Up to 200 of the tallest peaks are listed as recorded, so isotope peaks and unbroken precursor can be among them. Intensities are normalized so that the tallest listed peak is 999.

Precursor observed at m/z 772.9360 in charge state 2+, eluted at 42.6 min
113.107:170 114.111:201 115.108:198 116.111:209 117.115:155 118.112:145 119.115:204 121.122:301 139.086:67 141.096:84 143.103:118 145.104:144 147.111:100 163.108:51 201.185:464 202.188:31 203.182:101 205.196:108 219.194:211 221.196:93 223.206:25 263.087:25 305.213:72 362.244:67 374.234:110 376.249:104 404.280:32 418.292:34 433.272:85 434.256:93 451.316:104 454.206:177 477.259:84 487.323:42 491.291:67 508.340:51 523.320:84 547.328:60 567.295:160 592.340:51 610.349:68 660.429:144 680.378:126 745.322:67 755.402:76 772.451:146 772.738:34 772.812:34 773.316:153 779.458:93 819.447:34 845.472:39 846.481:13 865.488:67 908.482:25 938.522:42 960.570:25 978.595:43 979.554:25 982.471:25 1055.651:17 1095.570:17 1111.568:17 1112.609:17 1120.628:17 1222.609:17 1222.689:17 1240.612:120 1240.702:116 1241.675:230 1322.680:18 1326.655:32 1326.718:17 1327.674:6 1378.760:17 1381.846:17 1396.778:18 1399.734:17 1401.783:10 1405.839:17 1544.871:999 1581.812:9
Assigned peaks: 451.316: y(1) +K[iTRAQ8plex]; 508.340: y(2) +G; 865.488: y(5) +VEE; 978.595: y(6) +I; 454.206: b(1) +[iTRAQ8plex]-C[Methylthio]; 567.295: b(2) +I; 680.378: b(3) +I; 779.458: b(4) +V; 908.482: b(5) +E; 960.570: y(6)-18; 1544.871: p; 305.213: intact tag; 113.107: tag reporter; 114.111: tag reporter; 115.108: tag reporter; 116.111: tag reporter; 117.115: tag reporter; 118.112: tag reporter; 119.115: tag reporter; 121.122: tag reporter
Candidate peptides:
* [iTRAQ8plex]-C[Methylthio]IIVEEGK[iTRAQ8plex]: 0.99
Mods: an iTRAQ 8-plex tag on the N-terminus, methylthio (MMTS) blocking on C1 and an iTRAQ 8-plex tag on K8
Formula: C53[13C]14H117N15[15N]2O19S2
Matched intensity: 46%
Neutral mass: 1543.857 Da

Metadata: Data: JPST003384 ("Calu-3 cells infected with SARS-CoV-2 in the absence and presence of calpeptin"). The sample analysed here came from Homo sapiens. Sample details: strain: Calu-3; material: cells. Digested with trypsin. Spectrometer: TripleTOF 5600.